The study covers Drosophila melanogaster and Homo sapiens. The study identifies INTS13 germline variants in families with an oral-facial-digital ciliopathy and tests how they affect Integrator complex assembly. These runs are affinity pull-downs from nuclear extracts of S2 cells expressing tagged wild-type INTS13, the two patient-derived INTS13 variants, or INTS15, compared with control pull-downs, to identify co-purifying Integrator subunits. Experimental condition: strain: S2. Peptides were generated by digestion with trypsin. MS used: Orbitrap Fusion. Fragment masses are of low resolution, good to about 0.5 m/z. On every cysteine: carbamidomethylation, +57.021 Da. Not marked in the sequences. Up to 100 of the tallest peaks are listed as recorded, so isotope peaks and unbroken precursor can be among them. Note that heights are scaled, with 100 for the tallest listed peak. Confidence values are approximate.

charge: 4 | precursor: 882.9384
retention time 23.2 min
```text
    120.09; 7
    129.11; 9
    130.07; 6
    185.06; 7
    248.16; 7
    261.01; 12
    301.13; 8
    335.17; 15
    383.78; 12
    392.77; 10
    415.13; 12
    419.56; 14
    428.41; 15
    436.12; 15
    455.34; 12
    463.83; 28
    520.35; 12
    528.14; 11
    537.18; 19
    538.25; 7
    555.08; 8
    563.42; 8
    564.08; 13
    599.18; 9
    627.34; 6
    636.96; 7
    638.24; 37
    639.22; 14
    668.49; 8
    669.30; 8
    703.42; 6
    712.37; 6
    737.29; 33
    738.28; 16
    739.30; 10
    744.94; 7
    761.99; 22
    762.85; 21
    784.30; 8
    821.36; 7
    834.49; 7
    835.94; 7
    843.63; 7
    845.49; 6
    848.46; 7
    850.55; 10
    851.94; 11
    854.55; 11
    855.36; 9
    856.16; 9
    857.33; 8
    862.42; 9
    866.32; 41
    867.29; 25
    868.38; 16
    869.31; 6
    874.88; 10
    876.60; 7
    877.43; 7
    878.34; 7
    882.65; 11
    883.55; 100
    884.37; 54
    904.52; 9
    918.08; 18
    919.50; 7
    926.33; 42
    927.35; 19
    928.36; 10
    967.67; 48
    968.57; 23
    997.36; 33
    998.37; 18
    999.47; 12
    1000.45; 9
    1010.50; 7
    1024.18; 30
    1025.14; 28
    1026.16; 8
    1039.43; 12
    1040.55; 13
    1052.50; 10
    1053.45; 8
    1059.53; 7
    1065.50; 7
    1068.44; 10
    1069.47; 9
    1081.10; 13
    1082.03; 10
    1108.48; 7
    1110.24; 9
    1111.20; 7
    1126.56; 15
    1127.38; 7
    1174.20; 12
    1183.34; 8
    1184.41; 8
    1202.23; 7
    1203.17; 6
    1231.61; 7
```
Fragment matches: 248.16 (y2); 335.17 (y3); 436.12 (y4); 537.18 (y5); 638.24 (y6); 737.29 (y7); 866.32 (y8); 997.36 (y9); 1068.44 (y10); 1183.34 (y11); 1202.23 (y23++); 784.30 (b7); 392.77 (b7++); 428.41 (b8++); 926.33 (b9); 463.83 (b9++); 1039.43 (b10); 520.35 (b10++); 1126.56 (b11); 918.08 (b17++); 967.67 (b18++); 1024.18 (b19++); 1052.50 (b20++); 1081.10 (b21++); 1108.48 (b11-H2O); 878.34 (parent-H2O++++); 538.25 (y5 13C); 639.22 (y6 13C); 738.28 (y7 13C); 867.29 (y8 13C); 927.35 (b9 13C); 998.37 (y9 13C); 1127.38 (b11 13C); 1184.41 (y11 13C)
Top candidate: TERPVNSAAISPIM(+15.99)DHVVLGGGQDAMEVTTTSTK
How sure: 99%
Other candidates: -
Monoisotopic mass: 3527.7236 Da; Explained intensity: 44%; Species: Drosophila melanogaster; Precursor neutral mass: 3527.724 Da